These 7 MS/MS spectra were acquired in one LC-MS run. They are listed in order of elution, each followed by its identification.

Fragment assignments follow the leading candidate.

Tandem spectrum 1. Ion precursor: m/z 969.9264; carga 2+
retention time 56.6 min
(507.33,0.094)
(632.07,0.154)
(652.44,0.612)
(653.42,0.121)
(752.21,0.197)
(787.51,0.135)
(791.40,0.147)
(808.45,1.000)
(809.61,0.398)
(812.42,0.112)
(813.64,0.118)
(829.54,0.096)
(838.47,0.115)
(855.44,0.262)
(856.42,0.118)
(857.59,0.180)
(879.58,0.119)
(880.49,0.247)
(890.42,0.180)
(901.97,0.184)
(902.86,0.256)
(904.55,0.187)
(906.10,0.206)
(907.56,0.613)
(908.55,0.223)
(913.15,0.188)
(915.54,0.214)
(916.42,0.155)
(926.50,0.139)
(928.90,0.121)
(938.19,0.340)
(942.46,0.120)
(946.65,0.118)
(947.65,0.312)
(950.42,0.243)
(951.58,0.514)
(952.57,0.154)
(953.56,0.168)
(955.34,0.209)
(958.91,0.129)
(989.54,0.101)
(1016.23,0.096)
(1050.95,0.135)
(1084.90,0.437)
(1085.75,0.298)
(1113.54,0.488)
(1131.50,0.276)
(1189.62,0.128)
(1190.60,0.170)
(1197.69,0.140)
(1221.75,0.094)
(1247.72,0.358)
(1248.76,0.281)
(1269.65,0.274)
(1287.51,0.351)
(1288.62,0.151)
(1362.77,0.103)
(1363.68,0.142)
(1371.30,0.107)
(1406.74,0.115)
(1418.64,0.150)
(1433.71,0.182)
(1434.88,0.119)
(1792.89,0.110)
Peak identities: [(652.44, "y5"), (808.45, "y7 +GV"), (1247.72, "y10 +YIY"), (1362.77, "y11 +D"), (1433.71, "y12 +A"), (855.44, "b8"), (1131.50, "b10 +IY"), (1287.51, "b12 +GV"), (1792.89, "b16"), (953.56, "y8-H2O"), (950.42, "b9-H2O"), (1113.54, "b10-H2O"), (1269.65, "b12-H2O"), (653.42, "y5 13C"), (809.61, "y7 13C"), (856.42, "b8 13C"), (1248.76, "y10 13C"), (1288.62, "b12 13C"), (1434.88, "y12 13C")]
Candidate peptides:
1. GTM[+15.9949]EAADYIYGVTM[+15.9949]QEK (confidence 99%)
Precursor error: -0.2 ppm; Share of listed intensity explained: 40%; Protein's organism: Clostridioides difficile; Precursor neutral mass: 1937.838 Da

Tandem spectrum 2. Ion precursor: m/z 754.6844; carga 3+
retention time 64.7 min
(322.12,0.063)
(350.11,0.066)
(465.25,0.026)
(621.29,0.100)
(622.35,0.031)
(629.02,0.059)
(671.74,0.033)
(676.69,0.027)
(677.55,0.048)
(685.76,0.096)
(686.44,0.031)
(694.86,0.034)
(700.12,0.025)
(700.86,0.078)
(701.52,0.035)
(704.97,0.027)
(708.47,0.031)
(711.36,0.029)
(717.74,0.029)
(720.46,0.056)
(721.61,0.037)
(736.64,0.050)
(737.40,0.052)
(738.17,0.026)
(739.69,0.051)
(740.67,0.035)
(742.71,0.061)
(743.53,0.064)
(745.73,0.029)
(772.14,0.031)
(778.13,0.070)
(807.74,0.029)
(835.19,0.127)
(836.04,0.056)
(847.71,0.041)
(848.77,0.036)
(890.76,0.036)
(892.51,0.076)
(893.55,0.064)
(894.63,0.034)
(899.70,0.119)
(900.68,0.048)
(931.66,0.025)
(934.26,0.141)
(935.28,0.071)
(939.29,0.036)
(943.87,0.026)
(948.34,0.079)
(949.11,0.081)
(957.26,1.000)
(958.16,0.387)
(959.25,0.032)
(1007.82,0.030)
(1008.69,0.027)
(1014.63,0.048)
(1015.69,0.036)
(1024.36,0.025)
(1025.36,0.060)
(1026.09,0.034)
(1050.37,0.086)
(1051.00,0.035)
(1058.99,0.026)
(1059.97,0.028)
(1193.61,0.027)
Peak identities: [(621.29, "y5"), (720.46, "y6 +V"), (892.51, "y8 +GD"), (778.13, "y14++"), (899.70, "y16++ +EN"), (957.26, "y17++ +D"), (1050.37, "y18++ +W"), (350.11, "b2 +YW"), (465.25, "b3 +D"), (934.26, "b16-H2O++"), (322.12, "a2"), (685.76, "b11++ or y12++"), (835.19, "y15++ or y7"), (622.35, "y5 13C")]
Candidate peptides:
1. YWDENGQLHNLGDVPFETK (confidence 99%)
Precursor error: -3.3 ppm; Share of listed intensity explained: 46%; Precursor neutral mass: 2261.031 Da

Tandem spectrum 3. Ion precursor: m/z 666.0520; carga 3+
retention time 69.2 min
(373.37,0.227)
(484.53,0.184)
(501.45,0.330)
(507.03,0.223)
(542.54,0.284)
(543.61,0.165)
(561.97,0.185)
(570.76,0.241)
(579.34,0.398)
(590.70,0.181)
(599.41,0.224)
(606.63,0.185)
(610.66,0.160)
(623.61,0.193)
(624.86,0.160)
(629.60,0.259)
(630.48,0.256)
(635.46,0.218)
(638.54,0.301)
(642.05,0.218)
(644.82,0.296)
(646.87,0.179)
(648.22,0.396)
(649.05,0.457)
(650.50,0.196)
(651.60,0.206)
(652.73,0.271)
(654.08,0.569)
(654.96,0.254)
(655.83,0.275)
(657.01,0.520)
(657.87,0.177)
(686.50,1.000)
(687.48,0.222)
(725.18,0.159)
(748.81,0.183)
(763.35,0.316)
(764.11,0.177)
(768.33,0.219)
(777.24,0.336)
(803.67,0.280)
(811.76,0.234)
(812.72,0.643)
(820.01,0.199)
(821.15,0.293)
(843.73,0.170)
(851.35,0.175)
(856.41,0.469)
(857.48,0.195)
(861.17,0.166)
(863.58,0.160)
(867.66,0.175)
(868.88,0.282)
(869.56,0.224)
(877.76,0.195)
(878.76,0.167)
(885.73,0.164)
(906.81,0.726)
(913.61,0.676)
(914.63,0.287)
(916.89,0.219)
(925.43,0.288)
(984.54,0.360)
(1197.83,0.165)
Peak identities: [(373.37, "y3 +IIK"), (501.45, "y5 +GA"), (629.60, "y6 +Q"), (686.50, "y7 +G"), (856.41, "y9 +GI"), (913.61, "y10 +G"), (507.03, "y11++ +V"), (906.81, "y20++"), (885.73, "b10"), (984.54, "b11 +V"), (542.54, "b12++ +V"), (1197.83, "b14 +GG"), (599.41, "b14++"), (777.24, "b18++"), (812.72, "b19++ +A"), (803.67, "b19-H2O++"), (748.81, "y16++ or b17++"), (687.48, "y7 13C"), (857.48, "y9 13C"), (914.63, "y10 13C")]
Candidate peptides:
1. ALSGTAVDAVVVGGIGQGAIIK (confidence 90%)
Precursor error: -1.1 ppm; Share of listed intensity explained: 40%; Protein's organism: Clostridioides difficile; Precursor neutral mass: 1995.134 Da

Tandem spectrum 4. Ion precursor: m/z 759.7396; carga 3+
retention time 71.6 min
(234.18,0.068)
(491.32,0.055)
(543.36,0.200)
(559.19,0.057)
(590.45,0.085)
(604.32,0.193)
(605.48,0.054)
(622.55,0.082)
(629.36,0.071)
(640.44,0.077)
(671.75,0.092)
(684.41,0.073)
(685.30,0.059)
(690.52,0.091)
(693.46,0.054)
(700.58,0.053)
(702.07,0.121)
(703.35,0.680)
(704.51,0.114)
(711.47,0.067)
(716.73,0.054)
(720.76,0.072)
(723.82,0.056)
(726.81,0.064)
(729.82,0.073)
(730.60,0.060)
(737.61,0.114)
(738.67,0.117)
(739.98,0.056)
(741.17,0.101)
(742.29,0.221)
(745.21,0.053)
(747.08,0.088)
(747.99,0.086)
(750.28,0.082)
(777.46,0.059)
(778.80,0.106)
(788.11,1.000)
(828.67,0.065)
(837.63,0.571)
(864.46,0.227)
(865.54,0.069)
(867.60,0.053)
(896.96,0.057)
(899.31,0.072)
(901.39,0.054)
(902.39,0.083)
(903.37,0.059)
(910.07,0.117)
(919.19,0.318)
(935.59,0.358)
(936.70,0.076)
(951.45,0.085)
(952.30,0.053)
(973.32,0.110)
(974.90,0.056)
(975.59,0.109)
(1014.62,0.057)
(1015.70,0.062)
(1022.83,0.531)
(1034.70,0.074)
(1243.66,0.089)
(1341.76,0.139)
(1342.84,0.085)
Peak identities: [(234.18, "y2 +SK"), (543.36, "y5 +PIV"), (690.52, "y6 +M[+15.9949]"), (777.46, "y7 +S"), (864.46, "y8 +S"), (935.59, "y9 +A"), (1034.70, "y10 +V"), (788.11, "y15++"), (837.63, "y16++ +V"), (919.19, "y17++ +Y"), (975.59, "y18++ +L"), (604.32, "b5"), (703.35, "b6 +V"), (901.39, "b8 +PT"), (1243.66, "b11 +DNL"), (671.75, "b12++ +V"), (973.32, "b18++"), (1022.83, "b19++ +V"), (910.07, "y17-H2O++"), (622.55, "b11++ or y12-H2O++"), (605.48, "b5 13C"), (704.51, "b6 13C"), (865.54, "y8 13C"), (936.70, "y9 13C")]
Candidate peptides:
1. IDVLYVPTDNLVASSM[+15.9949]PIVSK (confidence 99%)
Precursor error: -0.2 ppm; Share of listed intensity explained: 63%; Precursor neutral mass: 2276.197 Da

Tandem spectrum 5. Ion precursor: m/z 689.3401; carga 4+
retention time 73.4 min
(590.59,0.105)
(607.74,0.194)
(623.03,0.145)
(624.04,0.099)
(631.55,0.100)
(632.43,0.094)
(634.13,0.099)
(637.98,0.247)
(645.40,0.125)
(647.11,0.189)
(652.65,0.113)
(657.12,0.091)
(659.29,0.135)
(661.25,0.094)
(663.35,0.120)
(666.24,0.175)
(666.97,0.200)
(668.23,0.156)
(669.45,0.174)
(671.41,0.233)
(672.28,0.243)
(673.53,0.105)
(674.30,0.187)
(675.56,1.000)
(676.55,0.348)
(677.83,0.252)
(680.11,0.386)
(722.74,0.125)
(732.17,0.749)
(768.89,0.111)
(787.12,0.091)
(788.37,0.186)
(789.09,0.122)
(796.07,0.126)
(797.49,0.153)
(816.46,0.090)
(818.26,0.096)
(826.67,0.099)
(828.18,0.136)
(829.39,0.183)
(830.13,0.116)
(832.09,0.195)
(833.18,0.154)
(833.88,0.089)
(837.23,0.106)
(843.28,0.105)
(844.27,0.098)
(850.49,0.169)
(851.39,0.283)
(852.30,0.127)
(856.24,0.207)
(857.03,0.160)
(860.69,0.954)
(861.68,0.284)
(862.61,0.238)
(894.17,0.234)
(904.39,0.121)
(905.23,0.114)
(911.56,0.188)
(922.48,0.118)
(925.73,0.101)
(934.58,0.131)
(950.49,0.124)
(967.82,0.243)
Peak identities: [(659.29, "y6"), (675.56, "y12++"), (832.09, "y15++ +SII"), (860.69, "y16++ +G"), (922.48, "b9"), (732.17, "y13++ or b15++"), (788.37, "y14++ or y7-H2O")]
Candidate peptides:
1. AVSNSTM[+15.9949]TNIGSIIGSVHYFSPEQAK (confidence 90%)
Precursor error: -0.6 ppm; Share of listed intensity explained: 27%; Precursor neutral mass: 2753.331 Da

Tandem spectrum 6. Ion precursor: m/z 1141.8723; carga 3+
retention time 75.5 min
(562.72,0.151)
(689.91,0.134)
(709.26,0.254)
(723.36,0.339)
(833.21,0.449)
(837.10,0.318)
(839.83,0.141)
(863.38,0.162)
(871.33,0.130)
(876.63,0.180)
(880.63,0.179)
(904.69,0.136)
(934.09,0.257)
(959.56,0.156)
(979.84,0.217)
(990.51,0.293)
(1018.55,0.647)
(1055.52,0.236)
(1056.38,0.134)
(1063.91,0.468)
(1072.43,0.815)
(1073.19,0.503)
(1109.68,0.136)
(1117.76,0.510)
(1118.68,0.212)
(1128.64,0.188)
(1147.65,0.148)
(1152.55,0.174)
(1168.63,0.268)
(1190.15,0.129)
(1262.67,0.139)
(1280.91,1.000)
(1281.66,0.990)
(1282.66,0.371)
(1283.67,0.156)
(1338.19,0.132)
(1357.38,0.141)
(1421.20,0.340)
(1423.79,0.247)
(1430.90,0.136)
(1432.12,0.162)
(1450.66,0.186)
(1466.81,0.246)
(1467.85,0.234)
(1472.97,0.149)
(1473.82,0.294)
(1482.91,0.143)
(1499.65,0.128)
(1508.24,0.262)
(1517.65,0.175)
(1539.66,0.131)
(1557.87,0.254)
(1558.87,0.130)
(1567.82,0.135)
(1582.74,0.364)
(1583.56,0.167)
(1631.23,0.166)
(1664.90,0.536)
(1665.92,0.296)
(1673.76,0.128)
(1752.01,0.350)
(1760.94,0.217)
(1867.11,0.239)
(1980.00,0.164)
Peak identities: [(904.69, "y9"), (1018.55, "y10 +N"), (1117.76, "y11 +V"), (1280.91, "y12 +Y"), (1466.81, "y13 +W"), (1567.82, "y14 +T"), (1664.90, "y15 +P"), (833.21, "y15++"), (1752.01, "y16 +S"), (876.63, "y16++"), (1867.11, "y17 +D"), (934.09, "y17++"), (1980.00, "y18 +L"), (990.51, "y18++"), (1128.64, "y20++ +IY"), (1421.20, "y25++"), (1055.52, "b9"), (1168.63, "b10 +I"), (1281.66, "b11 +I"), (1557.87, "b13 +YL"), (837.10, "b14++ +D"), (880.63, "b15++ +S"), (979.84, "b17++ +PT"), (1432.12, "b25++"), (1262.67, "y12-H2O"), (1072.43, "y19++ or b18++"), (1056.38, "b9 13C"), (1118.68, "y11 13C"), (1282.66, "b11 13C"), (1467.85, "y13 13C"), (1558.87, "b13 13C"), (1665.92, "y15 13C")]
Candidate peptides:
1. SM[+15.9949]DAYKNDNIIYLDSPTWYVNDGGLTSLNK (confidence 99%)
Precursor error: -0.8 ppm; Share of listed intensity explained: 63%; Precursor neutral mass: 3422.595 Da

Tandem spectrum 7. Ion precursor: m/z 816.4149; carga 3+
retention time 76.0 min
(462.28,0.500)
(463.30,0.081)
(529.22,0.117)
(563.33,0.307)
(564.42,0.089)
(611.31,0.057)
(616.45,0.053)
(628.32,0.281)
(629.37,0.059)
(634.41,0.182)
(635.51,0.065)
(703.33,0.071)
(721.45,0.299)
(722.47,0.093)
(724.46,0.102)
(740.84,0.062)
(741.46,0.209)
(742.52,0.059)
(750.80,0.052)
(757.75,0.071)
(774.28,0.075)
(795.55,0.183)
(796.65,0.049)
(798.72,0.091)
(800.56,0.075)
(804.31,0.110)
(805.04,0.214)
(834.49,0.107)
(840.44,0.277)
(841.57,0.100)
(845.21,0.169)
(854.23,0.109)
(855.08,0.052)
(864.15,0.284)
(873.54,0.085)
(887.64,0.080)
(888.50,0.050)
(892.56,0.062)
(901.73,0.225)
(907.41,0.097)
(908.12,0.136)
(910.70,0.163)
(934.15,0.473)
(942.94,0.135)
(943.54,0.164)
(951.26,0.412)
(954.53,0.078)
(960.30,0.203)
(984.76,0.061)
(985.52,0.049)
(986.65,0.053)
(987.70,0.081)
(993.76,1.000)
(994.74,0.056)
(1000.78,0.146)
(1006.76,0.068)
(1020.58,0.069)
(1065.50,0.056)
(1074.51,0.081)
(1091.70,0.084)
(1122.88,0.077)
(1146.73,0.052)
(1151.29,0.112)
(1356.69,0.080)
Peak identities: [(462.28, "y4"), (563.33, "y5 +T"), (634.41, "y6 +A"), (721.45, "y7 +S"), (834.49, "y8 +L"), (1020.58, "y10 +DA"), (1091.70, "y11 +A"), (804.31, "y16++"), (854.23, "y17++ +V"), (910.70, "y18++ +I"), (960.30, "y19++ +V"), (529.22, "b5"), (628.32, "b6 +V"), (741.46, "b7 +I"), (840.44, "b8 +V"), (954.53, "b9 +N"), (1356.69, "b13"), (864.15, "b17++"), (907.41, "b18++ +S"), (942.94, "b19++ +A"), (993.76, "b20++ +T"), (1151.29, "b23++ +PFA"), (616.45, "y6-H2O"), (703.33, "y7-H2O"), (795.55, "y16-H2O++"), (951.26, "y19-H2O++"), (611.31, "b6-NH3"), (724.46, "b7-NH3"), (934.15, "b19-H2O++"), (1074.51, "y21++ or y11-NH3"), (463.30, "y4 13C"), (564.42, "y5 13C"), (629.37, "b6 13C"), (635.51, "y6 13C"), (722.47, "y7 13C"), (742.52, "b7 13C"), (841.57, "b8 13C")]
Candidate peptides:
1. NADEVVIVNDSSIADALSATPFAK (confidence 99%)
Precursor error: +0.0 ppm; Share of listed intensity explained: 74%; Precursor neutral mass: 2446.223 Da

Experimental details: The sample was taken from Clostridioides difficile 050-P50-2011. Sample details: material: cells (cytoplasmic proteome); genotype: wild type; treatment: low iron; dose: 0.2 µM iron; time: exponential growth phase; medium: Clostridium difficile minimal medium (CDMM). Digested with trypsin. These are CID spectra acquired on LTQ Orbitrap Elite. Expect fragment mass errors of up to 0.5 m/z.